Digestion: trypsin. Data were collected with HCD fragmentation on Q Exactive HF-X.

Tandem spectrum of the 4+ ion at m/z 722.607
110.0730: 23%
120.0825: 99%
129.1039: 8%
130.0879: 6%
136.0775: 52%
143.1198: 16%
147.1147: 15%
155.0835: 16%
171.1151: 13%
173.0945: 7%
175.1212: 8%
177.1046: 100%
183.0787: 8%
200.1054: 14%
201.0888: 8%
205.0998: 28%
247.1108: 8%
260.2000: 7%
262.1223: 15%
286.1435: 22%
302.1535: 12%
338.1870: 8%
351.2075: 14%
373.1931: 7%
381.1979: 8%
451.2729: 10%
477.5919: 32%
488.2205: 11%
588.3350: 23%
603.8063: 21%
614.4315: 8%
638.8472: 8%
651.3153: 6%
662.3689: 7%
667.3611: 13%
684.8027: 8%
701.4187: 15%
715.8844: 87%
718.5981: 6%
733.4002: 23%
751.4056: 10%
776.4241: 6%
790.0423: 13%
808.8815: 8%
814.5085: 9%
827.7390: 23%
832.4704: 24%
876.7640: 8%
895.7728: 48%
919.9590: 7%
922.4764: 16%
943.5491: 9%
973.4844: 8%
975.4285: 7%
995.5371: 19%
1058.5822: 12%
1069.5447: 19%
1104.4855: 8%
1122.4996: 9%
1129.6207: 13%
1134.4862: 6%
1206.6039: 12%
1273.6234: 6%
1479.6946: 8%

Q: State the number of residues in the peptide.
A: 25 residues long.

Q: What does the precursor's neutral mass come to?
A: 2886.399 Da. Working: subtract the proton mass 1.00728 from the m/z, then multiply by 4.

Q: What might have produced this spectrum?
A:
1) AQSFSHETSFYTAPGFADEIIHLYR: 99%

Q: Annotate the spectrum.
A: internal-GF-CO 177.1046 | F immonium 120.0825 | y_12++ 715.8844 | Y immonium 136.0775 | y_12+++ 477.5919 | internal-GF 205.0998 | H immonium 110.0730 | y_4 588.3350 | internal-PG 155.0835 | y_5 701.4187 | b_2 200.1054 | y_9 1129.6207 | y_11++ 667.3611 | y_8 1058.5822 | internal-PGF 302.1535 | b_9++ 488.2205 | y_13++ 751.4056 | y_3 451.2729 | y_6 814.5085 | b_10 1122.4996 | y_7 943.5491 | y_1 175.1212 | y_2 338.1870 | y_10++ 638.8472 | b_10-H2O 1104.4855 | b_2-NH3 183.0787 | b_12-H2O++ 684.8027 | internal-TA 173.0945 | internal-APGF 373.1931 | b_9 975.4285
Likely also present: GLDYYVAMEAALK, charge 2, m/z 722.37; its peaks: y_1 147.1147 | b_2 171.1151 | y_2 260.2000 | b_3 286.1435 | y_7 733.4002 | y_8 832.4704 | y_9 995.5371 | y_11 1273.6234